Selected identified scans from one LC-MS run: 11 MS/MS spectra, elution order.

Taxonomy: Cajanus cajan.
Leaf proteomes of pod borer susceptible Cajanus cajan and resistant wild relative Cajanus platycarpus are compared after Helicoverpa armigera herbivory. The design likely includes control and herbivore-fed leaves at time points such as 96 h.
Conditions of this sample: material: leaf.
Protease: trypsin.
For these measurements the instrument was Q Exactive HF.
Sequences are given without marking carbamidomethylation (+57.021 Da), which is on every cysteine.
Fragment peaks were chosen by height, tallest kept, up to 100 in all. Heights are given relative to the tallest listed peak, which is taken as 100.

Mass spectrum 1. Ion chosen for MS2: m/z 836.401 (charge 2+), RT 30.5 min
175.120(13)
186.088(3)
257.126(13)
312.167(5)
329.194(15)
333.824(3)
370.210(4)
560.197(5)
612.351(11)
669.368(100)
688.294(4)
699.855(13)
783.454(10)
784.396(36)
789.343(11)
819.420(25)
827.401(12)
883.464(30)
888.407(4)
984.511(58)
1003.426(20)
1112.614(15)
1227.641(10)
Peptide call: SGEGNDKTVDGPSVGPR
How sure: very strong
Cleavages seen: 10 of 16 | Protein: WD-40 repeat-containing protein MSI4 (KK1_014737, A0A151SWX9) | Location: 248-264
Ions assigned: 175.120 y1, 312.167 y3-NH3, 329.194 y3, 560.197 b6, 612.351 y6, 669.368 y7, 688.294 b7, 699.855 y14^2, 784.396 y8, 789.343 b8, 827.401 precursor-H2O^2, 883.464 y9, 888.407 b9, 984.511 y10, 1003.426 b10, 1112.614 y11, 1227.641 y12

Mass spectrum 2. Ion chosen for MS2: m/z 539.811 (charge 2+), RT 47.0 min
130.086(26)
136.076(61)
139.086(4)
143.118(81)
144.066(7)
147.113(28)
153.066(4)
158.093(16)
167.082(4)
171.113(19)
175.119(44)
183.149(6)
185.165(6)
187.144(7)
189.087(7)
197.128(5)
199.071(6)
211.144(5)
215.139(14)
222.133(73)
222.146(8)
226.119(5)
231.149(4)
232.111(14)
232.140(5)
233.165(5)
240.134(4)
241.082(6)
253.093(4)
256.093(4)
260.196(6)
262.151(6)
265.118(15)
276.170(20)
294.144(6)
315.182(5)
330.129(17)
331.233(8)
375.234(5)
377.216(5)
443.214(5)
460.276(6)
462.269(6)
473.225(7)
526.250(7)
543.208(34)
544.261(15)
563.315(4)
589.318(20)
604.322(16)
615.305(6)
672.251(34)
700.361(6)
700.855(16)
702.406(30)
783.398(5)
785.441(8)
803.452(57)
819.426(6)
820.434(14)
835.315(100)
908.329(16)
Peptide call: FKTIEEAIK
How sure: very strong
Cleavages seen: 7 of 8 | Protein: Aldehyde dehydrogenase 1 (KK1_016102, A0A151T3I7) | Location: 412-420
Ions assigned: 130.086 y1-NH3, 147.113 y1, 260.196 y2, 276.170 b2, 330.129 int. EEA, 331.233 y3, 377.216 b3, 443.214 int. IEEA, 460.276 y4, 473.225 int. TIEE, 589.318 y5, 702.406 y6, 785.441 y7-H2O, 803.452 y7, 819.426 b7

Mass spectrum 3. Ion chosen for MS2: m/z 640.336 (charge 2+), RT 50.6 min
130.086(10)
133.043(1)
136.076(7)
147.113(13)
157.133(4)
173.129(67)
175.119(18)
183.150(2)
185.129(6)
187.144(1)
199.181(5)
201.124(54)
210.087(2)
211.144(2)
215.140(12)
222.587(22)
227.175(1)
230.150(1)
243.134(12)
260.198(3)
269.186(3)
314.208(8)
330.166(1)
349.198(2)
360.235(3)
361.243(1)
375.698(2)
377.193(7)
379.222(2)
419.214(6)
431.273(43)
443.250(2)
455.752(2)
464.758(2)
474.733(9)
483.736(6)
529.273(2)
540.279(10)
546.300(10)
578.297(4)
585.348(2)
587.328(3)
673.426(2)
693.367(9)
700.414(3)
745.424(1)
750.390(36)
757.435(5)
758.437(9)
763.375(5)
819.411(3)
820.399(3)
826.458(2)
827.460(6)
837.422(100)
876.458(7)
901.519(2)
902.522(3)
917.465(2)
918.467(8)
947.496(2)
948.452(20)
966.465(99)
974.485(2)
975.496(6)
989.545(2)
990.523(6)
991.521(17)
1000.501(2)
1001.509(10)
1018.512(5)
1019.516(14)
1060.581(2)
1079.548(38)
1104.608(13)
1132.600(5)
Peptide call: SLIESGFDAGKR
How sure: very strong
Cleavages seen: 9 of 11 | Protein: Fruit protein pKIWI502 family (KK1_007795, A0A151U738) | Location: 185-196
Ions assigned: 173.129 a2, 175.119 y1, 199.181 int. LI-CO, 201.124 b2, 215.140 int. IE-CO, 227.175 int. LI, 243.134 int. IE, 314.208 b3, 330.166 int. IES, 360.235 y3, 375.698 y7^2, 419.214 y8^2, 431.273 y4, 443.250 b4, 474.733 y9-H2O^2, 483.736 y9^2, 529.273 y5-NH3, 540.279 y10^2, 546.300 y5, 693.367 y6, 750.390 y7, 819.411 y8-H2O, 820.399 y8-NH3, 837.422 y8, 948.452 y9-H2O, 966.465 y9, 1079.548 y10

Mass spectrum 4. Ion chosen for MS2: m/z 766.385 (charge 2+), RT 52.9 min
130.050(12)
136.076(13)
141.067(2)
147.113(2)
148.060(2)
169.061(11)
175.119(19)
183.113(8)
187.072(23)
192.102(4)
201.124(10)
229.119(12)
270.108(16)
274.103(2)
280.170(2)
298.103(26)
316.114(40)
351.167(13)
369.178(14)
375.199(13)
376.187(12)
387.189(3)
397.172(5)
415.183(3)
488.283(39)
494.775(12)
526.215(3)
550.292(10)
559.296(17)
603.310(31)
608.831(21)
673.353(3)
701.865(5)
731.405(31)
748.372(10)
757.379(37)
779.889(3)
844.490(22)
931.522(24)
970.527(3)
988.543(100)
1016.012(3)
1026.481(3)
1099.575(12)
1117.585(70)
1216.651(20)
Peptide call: EGEVEGSLKDIAER
How sure: very strong
Cleavages seen: 12 of 13 | Protein: Protein THYLAKOID FORMATION1, chloroplastic (KK1_022453, A0A151TP34) | Location: 176-189
Ions assigned: 169.061 b2-H2O, 175.119 y1, 183.113 int. SL-H2O, 187.072 b2, 201.124 int. SL, 229.119 int. EV, 274.103 int. EGS, 298.103 b3-H2O, 316.114 b3, 375.199 y3, 387.189 a4, 397.172 b4-H2O, 415.183 b4, 488.283 y4, 494.775 y9^2, 526.215 b5-H2O, 550.292 y10-H2O^2, 559.296 y10^2, 603.310 y5, 608.831 y11^2, 673.353 y12^2, 701.865 y13^2, 731.405 y6, 757.379 precursor-H2O^2, 844.490 y7, 931.522 y8, 970.527 y9-H2O, 988.543 y9, 1026.481 b10-H2O, 1099.575 y10-H2O, 1117.585 y10, 1216.651 y11

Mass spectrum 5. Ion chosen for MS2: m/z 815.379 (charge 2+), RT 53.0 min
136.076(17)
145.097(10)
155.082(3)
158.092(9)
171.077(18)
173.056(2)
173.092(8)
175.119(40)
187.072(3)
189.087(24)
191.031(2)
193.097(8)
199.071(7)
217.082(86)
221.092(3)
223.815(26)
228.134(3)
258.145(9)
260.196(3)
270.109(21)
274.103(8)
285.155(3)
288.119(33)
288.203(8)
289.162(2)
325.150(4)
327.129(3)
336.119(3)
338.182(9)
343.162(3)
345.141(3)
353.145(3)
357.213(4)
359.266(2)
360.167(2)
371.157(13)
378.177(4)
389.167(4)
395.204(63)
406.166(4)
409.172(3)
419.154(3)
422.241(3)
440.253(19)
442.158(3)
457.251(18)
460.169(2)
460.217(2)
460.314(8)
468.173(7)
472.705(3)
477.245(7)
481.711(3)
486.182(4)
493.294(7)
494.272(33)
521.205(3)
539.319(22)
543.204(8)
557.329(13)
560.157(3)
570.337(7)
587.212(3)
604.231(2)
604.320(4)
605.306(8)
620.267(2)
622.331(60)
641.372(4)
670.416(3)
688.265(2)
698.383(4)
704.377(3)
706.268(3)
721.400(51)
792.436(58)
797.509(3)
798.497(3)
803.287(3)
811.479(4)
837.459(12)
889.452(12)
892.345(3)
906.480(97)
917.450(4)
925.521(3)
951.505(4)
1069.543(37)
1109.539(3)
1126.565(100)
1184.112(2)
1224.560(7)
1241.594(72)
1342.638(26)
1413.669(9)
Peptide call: TDATDGYNAVQVGYR
How sure: very strong
Cleavages seen: 13 of 14 | Protein: Large ribosomal subunit protein uL3c (KK1_024468, A0A151SFL0) | Location: 67-81
Ions assigned: 136.076 imm Y, 145.097 int. AT-CO, 155.082 int. AT-H2O, 158.092 y1-NH3, 173.056 int. DG, 173.092 int. AT, 175.119 y1, 187.072 int. DA, 189.087 a2, 193.097 int. GY-CO, 199.071 b2-H2O, 217.082 b2, 221.092 int. GY, 228.134 int. VQ, 270.109 b3-H2O, 274.103 int. TDG, 285.155 int. NAV, 288.119 b3, 336.119 int. DGY, 338.182 y2, 345.141 int. ATDG, 371.157 b4-H2O, 378.177 y3-NH3, 389.167 b4, 395.204 y3, 477.245 y4-NH3, 486.182 b5-H2O, 494.272 y4, 543.204 b6-H2O, 605.306 y5-NH3, 622.331 y5, 704.377 y6-NH3, 706.268 b7-H2O, 721.400 y6, 792.436 y7, 889.452 y8-NH3, 906.480 y8, 1069.543 y9, 1109.539 y10-NH3, 1126.565 y10, 1224.560 y11-NH3, 1241.594 y11, 1342.638 y12, 1413.669 y13

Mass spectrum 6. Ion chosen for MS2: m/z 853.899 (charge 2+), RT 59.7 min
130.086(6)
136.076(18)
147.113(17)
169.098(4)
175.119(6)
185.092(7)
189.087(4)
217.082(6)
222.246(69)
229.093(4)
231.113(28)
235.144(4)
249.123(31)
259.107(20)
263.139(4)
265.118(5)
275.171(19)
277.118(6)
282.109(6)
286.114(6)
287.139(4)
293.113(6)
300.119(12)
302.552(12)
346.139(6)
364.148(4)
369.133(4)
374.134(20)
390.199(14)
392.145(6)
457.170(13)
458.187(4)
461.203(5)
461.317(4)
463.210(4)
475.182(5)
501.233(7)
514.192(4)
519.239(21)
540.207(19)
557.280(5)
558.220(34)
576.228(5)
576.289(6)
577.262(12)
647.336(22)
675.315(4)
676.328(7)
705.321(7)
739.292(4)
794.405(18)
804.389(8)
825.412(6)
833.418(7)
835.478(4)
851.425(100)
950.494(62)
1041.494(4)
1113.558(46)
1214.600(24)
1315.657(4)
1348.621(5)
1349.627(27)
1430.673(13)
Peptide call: EFDTTYVGFKEDGAK
How sure: very strong
Cleavages seen: 12 of 14 | Protein: Kynurenine formamidase (KK1_008068, A0A151U7S0) | Location: 187-201
Ions assigned: 130.086 y1-NH3, 136.076 imm Y, 147.113 y1, 189.087 int. DT-CO, 217.082 int. DT, 235.144 int. YV-CO, 249.123 a2, 259.107 b2-H2O, 263.139 int. YV, 265.118 int. TY, 275.171 y3, 277.118 b2, 364.148 a3, 374.134 b3-H2O, 390.199 y4, 392.145 b3, 475.182 b4-H2O, 501.233 y5-H2O, 519.239 y5, 557.280 y10^2, 576.228 b5-H2O, 647.336 y6, 739.292 b6-H2O, 794.405 y7, 833.418 y8-H2O, 851.425 y8, 950.494 y9, 1113.558 y10, 1214.600 y11, 1315.657 y12, 1430.673 y13

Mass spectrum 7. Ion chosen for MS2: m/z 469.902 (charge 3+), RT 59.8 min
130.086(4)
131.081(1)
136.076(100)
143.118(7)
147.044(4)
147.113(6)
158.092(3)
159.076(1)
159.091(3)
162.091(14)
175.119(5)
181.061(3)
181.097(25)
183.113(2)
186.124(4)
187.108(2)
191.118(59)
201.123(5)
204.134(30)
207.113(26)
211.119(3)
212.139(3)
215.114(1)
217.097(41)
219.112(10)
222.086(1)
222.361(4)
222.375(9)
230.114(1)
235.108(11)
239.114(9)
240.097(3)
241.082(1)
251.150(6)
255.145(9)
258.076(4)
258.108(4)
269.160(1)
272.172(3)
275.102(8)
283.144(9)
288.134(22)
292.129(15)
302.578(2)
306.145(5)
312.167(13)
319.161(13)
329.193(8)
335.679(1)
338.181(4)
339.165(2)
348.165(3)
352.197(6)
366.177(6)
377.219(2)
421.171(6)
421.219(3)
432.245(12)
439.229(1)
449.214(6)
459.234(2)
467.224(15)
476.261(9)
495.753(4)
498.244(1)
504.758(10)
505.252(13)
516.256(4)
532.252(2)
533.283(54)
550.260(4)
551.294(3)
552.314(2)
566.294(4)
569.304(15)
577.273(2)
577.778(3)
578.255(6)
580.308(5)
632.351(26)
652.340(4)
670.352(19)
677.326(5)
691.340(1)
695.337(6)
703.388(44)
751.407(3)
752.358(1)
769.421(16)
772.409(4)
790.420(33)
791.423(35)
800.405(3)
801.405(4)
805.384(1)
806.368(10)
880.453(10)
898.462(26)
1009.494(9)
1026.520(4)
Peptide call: AFYQEVTHLDGK
How sure: very strong
Cleavages seen: 10 of 11 | Protein: Aspartyl aminopeptidase (KK1_049979, A0A151UFB9) | Location: 168-179
Ions assigned: 130.086 y1-NH3, 136.076 imm Y, 147.113 y1, 186.124 y2-H2O, 187.108 y2-NH3, 191.118 a2, 204.134 y2, 219.112 b2, 319.161 y3, 335.679 y6^2, 338.181 int. VTH, 352.197 int. THL, 366.177 int. HLD, 421.171 int. YQE, 432.245 y4, 467.224 int. EVTH, 504.758 y9-H2O^2, 505.252 y9-NH3^2, 551.294 y5-H2O, 569.304 y5, 652.340 y6-H2O, 670.352 y6, 751.407 y7-H2O, 769.421 y7, 880.453 y8-H2O, 898.462 y8, 1009.494 y9-NH3, 1026.520 y9
Further peaks fit a co-eluting peptide: FSAVGFGPR (2+), giving 175.119 y1, 235.108 b2, 272.172 y2, 306.145 b3, 329.193 y3, 476.261 y4, 533.283 y5, 632.351 y6, 703.388 y7, 790.420 y8

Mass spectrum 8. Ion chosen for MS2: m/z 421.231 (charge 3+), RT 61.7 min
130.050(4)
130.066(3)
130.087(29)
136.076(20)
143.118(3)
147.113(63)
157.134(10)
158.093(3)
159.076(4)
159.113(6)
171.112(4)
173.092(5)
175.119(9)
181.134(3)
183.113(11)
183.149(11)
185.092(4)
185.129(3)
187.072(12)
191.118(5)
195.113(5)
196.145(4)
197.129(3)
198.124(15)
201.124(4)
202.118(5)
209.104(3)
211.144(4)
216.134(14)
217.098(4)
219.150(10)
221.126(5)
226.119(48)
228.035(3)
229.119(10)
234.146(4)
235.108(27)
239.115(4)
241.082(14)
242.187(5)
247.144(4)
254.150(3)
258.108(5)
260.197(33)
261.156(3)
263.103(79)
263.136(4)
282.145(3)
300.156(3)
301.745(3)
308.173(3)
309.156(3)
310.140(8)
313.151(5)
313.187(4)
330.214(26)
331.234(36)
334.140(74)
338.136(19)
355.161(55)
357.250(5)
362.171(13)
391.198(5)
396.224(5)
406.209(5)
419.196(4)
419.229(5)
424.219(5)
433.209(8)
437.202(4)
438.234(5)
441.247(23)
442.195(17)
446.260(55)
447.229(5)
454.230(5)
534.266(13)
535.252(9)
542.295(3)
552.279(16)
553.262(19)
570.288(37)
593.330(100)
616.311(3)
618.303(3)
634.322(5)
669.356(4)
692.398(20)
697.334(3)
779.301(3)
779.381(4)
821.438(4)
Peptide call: KSPQEVFDALK
How sure: very strong
Cleavages seen: 9 of 10
Ions assigned: 130.087 y1-NH3, 147.113 y1, 157.134 int. AL-CO, 159.076 int. DA-CO, 185.092 int. SP, 185.129 int. AL, 187.072 int. DA, 198.124 b2-H2O, 201.124 int. EV-CO, 216.134 b2, 219.150 int. VF-CO, 221.126 b4^2, 226.119 int. PQ, 229.119 int. EV, 235.108 int. FD-CO, 242.187 y2-H2O, 247.144 int. VF, 258.108 int. QE, 260.197 y2, 263.103 int. FD, 300.156 int. DAL, 313.151 int. SPQ, 313.187 b3, 331.234 y3, 334.140 int. FDA, 355.161 int. PQE, 362.171 int. VFD, 424.219 b4-NH3, 433.209 int. VFDA, 441.247 b4, 442.195 int. SPQE, 446.260 y4, 454.230 int. PQEV, 542.295 a5, 552.279 b5-H2O, 553.262 b5-NH3, 570.288 b5, 593.330 y5, 669.356 b6, 692.398 y6, 821.438 y7

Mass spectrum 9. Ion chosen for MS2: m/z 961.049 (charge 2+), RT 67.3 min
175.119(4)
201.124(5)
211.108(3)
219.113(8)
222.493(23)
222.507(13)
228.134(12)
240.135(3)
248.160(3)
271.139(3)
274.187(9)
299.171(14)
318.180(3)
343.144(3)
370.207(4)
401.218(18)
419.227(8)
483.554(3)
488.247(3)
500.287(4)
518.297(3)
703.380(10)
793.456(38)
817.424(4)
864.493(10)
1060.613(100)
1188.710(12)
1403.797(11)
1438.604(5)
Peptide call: FAVTVSQKPVAPPPVEVR
How sure: very strong
Cleavages seen: 10 of 17 | Protein: monodehydroascorbate reductase (NADH) (KK1_044313, A0A151QWU7) | Location: 422-439
Ions assigned: 175.119 y1, 201.124 int. VT, 219.113 b2, 274.187 y2, 318.180 b3, 401.218 b4-H2O, 419.227 b4, 500.287 b5-H2O, 518.297 b5, 793.456 y7, 864.493 y8, 1060.613 y10, 1188.710 y11, 1403.797 y13
Further peaks fit a co-eluting peptide: VQAAIMDCSQNPMNITK (2+), giving 228.134 b2, 248.160 y2, 299.171 b3, 370.207 b4, 703.380 y6, 817.424 y7, 1438.604 y12

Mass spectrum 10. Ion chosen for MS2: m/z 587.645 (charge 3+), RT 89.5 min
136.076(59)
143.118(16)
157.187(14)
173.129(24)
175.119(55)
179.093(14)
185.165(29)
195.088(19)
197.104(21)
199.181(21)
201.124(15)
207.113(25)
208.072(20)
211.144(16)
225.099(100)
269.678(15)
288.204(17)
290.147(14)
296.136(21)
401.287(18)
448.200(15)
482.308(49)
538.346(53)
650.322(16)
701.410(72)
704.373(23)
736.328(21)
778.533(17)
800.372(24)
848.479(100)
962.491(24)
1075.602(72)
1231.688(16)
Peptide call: SHASFGVGGIFYHILR
How sure: very strong
Cleavages seen: 11 of 15 | Protein: HECT-type E3 ubiquitin transferase (KK1_018439, A0A151T9X6) | Location: 132-147
Ions assigned: 136.076 imm Y, 175.119 y1, 197.104 a2, 225.099 b2, 269.678 y4^2, 288.204 y2, 296.136 b3, 401.287 y3, 448.200 int. FYH, 538.346 y4, 701.410 y5, 800.372 b9, 848.479 y6, 1075.602 y9, 1231.688 y11

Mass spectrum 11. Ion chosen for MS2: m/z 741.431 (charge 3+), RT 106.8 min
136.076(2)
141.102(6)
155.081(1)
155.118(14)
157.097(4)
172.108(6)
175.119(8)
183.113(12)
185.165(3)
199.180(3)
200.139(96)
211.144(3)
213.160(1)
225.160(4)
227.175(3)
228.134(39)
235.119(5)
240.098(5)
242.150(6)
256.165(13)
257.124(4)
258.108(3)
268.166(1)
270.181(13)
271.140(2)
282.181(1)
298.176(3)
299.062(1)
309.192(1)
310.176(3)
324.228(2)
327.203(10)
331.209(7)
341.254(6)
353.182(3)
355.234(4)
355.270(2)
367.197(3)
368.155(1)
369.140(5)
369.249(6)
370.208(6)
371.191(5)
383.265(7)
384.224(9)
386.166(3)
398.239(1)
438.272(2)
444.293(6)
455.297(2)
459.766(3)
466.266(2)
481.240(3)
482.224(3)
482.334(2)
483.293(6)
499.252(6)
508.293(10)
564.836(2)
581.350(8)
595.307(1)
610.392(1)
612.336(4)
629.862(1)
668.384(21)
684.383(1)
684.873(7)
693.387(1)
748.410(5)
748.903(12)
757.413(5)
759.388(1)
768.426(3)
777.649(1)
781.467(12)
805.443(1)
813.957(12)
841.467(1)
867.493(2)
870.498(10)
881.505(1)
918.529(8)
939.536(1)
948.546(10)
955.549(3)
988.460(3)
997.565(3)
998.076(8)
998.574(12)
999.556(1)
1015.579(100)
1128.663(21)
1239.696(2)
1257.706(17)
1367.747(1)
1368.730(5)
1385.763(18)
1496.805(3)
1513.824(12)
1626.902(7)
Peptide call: NIVGVILQQELPHLSHLGVR
How sure: very strong
Cleavages seen: 17 of 19 | Protein: CBM20 domain-containing protein (KK1_008264, A0A151U892) | Location: 667-686
Ions assigned: 157.097 int. VG, 175.119 y1, 185.165 int. IV-CO, 199.180 int. IL-CO, 200.139 a2, 211.144 int. LP, 213.160 int. IV, 227.175 int. IL, 228.134 b2, 235.119 int. PH, 240.098 int. QE-H2O, 242.150 int. LQ, 256.165 int. VGV, 257.124 int. QQ, 258.108 int. QE, 270.181 int. IVG, 309.192 b3-H2O, 310.176 b3-NH3, 327.203 b3, 331.209 y3, 353.182 int. QEL-H2O, 355.234 int. ILQ, 367.197 b4-NH3, 368.155 int. QQE-H2O, 369.249 int. IVGV, 370.208 int. LQQ, 371.191 int. QEL, 383.265 int. GVIL, 384.224 b4, 386.166 int. QQE, 444.293 y4, 455.297 a5, 459.766 y8^2, 466.266 b5-NH3, 483.293 b5, 499.252 int. LQQE, 508.293 y9^2, 564.836 y10^2, 581.350 y5, 668.384 y6, 684.383 y12-H2O^2, 684.873 y12-NH3^2, 693.387 y12^2, 748.410 y13-H2O^2, 748.903 y13-NH3^2, 757.413 y13^2, 781.467 y7, 805.443 y14-NH3^2, 813.957 y14^2, 870.498 y15^2, 918.529 y8, 939.536 y17-H2O^2, 948.546 y17^2, 997.565 y9-H2O, 998.076 y18^2, 998.574 y18^2 iso1, 1015.579 y9, 1128.663 y10, 1239.696 y11-H2O, 1257.706 y11, 1367.747 y12-H2O, 1368.730 y12-NH3, 1385.763 y12, 1496.805 y13-NH3, 1513.824 y13, 1626.902 y14